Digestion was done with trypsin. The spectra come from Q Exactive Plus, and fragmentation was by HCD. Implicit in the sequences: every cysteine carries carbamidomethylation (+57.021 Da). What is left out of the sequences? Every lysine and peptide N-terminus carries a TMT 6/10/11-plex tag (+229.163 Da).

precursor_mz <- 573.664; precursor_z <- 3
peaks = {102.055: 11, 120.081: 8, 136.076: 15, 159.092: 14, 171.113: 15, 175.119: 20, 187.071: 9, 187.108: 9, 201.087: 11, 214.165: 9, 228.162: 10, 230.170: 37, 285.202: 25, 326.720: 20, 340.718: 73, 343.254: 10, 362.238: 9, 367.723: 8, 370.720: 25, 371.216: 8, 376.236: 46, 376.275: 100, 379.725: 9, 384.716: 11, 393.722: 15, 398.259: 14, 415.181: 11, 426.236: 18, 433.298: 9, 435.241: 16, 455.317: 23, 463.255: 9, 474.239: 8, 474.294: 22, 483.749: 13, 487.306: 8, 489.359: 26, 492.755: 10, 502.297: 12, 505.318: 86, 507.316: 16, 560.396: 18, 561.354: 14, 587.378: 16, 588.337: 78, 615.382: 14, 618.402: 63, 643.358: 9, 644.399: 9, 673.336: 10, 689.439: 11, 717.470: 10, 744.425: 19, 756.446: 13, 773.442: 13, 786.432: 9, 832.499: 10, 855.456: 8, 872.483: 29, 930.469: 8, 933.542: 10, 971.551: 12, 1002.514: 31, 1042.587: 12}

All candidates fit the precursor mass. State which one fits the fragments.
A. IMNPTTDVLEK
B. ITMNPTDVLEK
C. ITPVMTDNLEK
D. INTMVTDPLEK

Answer: A

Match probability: 99%
Fragment annotation:
| m/z | ion |
|---|---|
| 102.055 | imm. E |
| 230.170 | intact tag |
| 343.254 | b1+ |
| 376.275 | y1+ |
| 415.181 | internal PTTD |
| 474.294 | b2+ |
| 487.306 | y2-H2O+ |
| 505.318 | y2+ |
| 588.337 | b3+ |
| 618.402 | y3+ |
| 717.470 | y4+ |
| 786.432 | b5+ |
| 832.499 | y5+ |
| 933.542 | y6+ |
| 1002.514 | b7+ |